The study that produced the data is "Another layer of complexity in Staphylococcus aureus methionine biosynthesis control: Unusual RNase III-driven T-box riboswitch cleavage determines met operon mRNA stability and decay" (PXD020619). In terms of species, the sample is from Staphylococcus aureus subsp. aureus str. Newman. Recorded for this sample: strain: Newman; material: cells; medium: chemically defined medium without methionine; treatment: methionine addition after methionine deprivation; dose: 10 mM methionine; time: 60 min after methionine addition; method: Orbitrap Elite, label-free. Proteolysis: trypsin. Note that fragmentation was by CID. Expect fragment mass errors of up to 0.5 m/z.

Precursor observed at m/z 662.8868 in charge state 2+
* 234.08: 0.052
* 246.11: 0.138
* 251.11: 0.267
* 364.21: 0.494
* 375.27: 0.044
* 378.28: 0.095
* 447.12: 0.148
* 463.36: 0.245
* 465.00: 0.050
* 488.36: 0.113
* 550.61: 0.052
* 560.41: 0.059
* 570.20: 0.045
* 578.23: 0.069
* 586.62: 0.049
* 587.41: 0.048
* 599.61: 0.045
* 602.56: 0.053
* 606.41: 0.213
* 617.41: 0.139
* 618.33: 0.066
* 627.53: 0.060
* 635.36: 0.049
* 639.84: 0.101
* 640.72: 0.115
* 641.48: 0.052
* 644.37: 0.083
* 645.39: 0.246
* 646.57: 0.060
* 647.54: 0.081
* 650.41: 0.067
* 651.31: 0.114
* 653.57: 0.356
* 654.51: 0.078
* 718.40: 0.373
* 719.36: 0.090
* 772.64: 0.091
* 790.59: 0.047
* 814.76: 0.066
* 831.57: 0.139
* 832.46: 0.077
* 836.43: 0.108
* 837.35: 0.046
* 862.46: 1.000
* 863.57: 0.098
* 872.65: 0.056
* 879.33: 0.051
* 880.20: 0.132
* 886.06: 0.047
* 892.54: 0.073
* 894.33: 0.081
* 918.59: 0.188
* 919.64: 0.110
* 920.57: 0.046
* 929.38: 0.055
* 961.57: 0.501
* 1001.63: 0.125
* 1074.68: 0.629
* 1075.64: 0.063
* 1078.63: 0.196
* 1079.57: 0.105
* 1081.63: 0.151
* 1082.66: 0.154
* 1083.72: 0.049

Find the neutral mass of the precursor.
Neutral mass: 1323.759 Da; formula: (m/z − 1.00728) × 2.

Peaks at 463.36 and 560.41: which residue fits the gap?
A residue mass of 97.05, that of proline (P), matches the observed gap of 97.05.

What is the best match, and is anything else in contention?
LHIVPFTELQK
Posterior probability: 99%

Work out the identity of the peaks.
| m/z | ion |
|---|---|
| 862.46 | y7 |
| 961.57 | y8 +V |
| 1074.68 | y9 +I |
| 606.41 | y10^2 +H |
| 251.11 | b2 +LH |
| 364.21 | b3 +I |
| 463.36 | b4 +V |
| 560.41 | b5 +P |
| 790.59 | b7-18 |
| 653.57 | prec-18^2 |
| 863.57 | y7 iso1 |
| 1075.64 | y9 iso1 |

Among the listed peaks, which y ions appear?
y7, y8, y9 and y10.

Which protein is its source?
Probable tRNA sulfurtransferase (thiI, A6QHP9), residues 239 to 249.

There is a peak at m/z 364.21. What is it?
At m/z 364.21: b3, corresponding to the first 3 residues (LHI), charge 1+.

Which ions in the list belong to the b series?
b2, b3, b4 and b5.